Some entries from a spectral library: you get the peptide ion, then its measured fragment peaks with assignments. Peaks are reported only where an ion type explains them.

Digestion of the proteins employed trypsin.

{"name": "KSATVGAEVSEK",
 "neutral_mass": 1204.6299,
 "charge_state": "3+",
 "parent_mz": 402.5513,
 "mz": [363.19,591.30,388.22,147.11,102.05,370.21,719.36,544.31,573.29,615.35,526.30,258.14,487.29,269.17],
 "intensity": [999,940,876,829,826,785,762,679,462,330,276,275,237,223],
 "ion": ["y3","y5","b4","y1","imm E","b4-H2O","y7","b6","y5-H2O","b7","b6-H2O","y2-H2O","b5","b3-H2O"]}
Match probability: 0.99

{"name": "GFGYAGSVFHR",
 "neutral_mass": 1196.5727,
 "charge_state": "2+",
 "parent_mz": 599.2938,
 "mz": [773.41,702.37,993.49,177.10,136.08,262.12,120.08,193.10,205.10,175.12,936.47,459.25,645.35,558.31,756.38,221.09,295.15,312.18,685.34,976.46,207.11,292.13,235.11,349.15],
 "intensity": [999,781,482,410,318,226,218,193,190,149,140,129,115,81,67,62,62,59,43,38,31,29,22,20],
 "ion": ["y7","y6","y9","a2","imm Y","b3","imm F","internal GY-CO","b2","y1","y8","y3","y5","y4","y7-NH3","internal GY","y2-NH3","y2","y6-NH3","y9-NH3","internal YA-CO","internal GYA","internal YA","internal GYAG"]}
Match probability: 0.99

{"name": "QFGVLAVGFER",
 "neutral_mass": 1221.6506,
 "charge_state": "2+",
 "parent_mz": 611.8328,
 "mz": [791.44,947.53,678.36,607.32,508.25,248.14,175.12,120.08,1094.60,890.51,528.28,258.12,333.16,276.13,315.14,598.33],
 "intensity": [999,990,754,388,298,189,166,164,143,135,131,118,91,90,87,56],
 "ion": ["y7","y9","y6","y5","y4","a2","y1","imm F","y10","y8","b5-NH3","b2-H2O","b3","b2","b3-H2O","b6-H2O"]}
Match probability: 0.99

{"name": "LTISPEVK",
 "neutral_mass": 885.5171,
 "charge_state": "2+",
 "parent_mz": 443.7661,
 "mz": [672.39,472.28,187.14,559.31,773.44,129.10,215.14,246.18,227.10,326.17,314.13,201.12,147.11,357.21,427.22,541.30,375.22,298.18,755.43],
 "intensity": [999,987,956,920,828,473,453,439,298,243,238,149,146,110,101,90,77,71,67],
 "ion": ["y6","y4","a2","y5","y7","y1-H2O","b2","y2","internal PE","internal PEV","internal SPE","internal IS","y1","y3-H2O","internal ISPE","y5-H2O","y3","internal ISP","y7-H2O"]}
Match probability: 0.99

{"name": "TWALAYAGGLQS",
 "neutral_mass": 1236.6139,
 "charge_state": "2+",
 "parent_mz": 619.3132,
 "mz": [260.14,288.14,359.17,136.08,217.08,101.07,234.11,873.43,777.40,106.05,688.34,891.44,706.35],
 "intensity": [999,936,751,717,552,512,494,374,291,247,232,228,225],
 "ion": ["a2","b2","b3","imm Y","y2-NH3","imm Q","y2","b9-H2O","b7","y1","b6-H2O","b9","b6"]}
Match probability: 0.99